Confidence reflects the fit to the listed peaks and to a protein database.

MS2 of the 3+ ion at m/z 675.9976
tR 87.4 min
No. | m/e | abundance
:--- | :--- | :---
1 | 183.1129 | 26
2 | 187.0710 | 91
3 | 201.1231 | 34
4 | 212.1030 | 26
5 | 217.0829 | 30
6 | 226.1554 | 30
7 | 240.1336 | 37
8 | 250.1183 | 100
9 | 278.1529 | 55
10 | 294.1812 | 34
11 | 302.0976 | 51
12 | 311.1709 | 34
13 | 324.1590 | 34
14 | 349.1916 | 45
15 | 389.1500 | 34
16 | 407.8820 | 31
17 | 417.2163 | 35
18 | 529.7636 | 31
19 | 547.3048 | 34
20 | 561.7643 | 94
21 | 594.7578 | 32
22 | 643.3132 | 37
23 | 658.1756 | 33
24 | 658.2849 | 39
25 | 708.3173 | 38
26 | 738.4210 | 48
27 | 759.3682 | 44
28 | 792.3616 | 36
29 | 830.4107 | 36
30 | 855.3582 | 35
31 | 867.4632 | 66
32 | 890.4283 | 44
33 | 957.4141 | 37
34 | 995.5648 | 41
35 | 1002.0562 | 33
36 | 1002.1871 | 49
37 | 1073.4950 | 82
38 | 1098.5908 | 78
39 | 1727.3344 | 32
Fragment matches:
ion	m/z
b2	187.0710
y2	278.1529
b3	302.0976
y3	349.1916
y6	738.4210
y7	867.4632
y8	995.5648
What it could be:
1. DADTDKDAAQKEYLIAMK - strong
Precursor mass error: -0.7 ppm
Share of listed intensity explained: 23%
Backbone bonds with an ion: 7 of 17
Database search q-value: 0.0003
Taxon: Chlorobaculum tepidum

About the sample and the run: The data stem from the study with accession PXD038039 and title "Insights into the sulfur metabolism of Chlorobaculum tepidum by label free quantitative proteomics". Species of origin: Chlorobaculum tepidum TLS. Sample conditions: material: whole cell lysate; time: 40 hours post incubation. The protease here was trypsin. The fragmentation method was HCD.